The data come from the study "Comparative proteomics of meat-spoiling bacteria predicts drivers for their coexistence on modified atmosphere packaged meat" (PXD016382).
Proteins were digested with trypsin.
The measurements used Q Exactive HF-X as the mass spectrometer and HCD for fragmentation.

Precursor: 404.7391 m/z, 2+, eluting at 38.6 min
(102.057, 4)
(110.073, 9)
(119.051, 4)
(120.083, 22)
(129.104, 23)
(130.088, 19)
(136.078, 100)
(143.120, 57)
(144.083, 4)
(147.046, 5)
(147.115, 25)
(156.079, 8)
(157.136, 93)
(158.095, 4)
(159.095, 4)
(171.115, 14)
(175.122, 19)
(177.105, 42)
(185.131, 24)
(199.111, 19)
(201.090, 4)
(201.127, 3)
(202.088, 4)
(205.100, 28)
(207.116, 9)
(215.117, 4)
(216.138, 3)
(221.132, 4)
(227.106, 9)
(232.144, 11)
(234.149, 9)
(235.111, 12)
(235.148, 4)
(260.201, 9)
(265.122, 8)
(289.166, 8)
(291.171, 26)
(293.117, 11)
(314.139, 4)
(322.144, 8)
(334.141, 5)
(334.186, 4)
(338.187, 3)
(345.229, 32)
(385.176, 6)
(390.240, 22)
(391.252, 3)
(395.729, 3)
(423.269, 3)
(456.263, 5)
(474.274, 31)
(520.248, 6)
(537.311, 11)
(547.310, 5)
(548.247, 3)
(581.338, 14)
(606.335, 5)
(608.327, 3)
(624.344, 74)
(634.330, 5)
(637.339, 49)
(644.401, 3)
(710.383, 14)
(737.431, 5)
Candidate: ALSFVGSK [0.85]; AISFVGSK [0.15]
I/L variants: identical fragment masses.
Chemical formula: C37H61N9O11
Precursor error: +18.0 ppm
Bonds covered: 7 of 7
Order taken from the database: none
Identified fragments, taking the likeliest candidate: 120.083 is immonium F, 129.104 is y1-H2O, 130.088 is y1-NH3, 147.115 is y1, 157.136 is a2, 185.131 is b2, 216.138 is y2-H2O, 234.149 is y2, 291.171 is y3, 390.240 is y4, 395.729 is parent-H2O++, 537.311 is y5, 606.335 is y6-H2O, 624.344 is y6, 737.431 is y7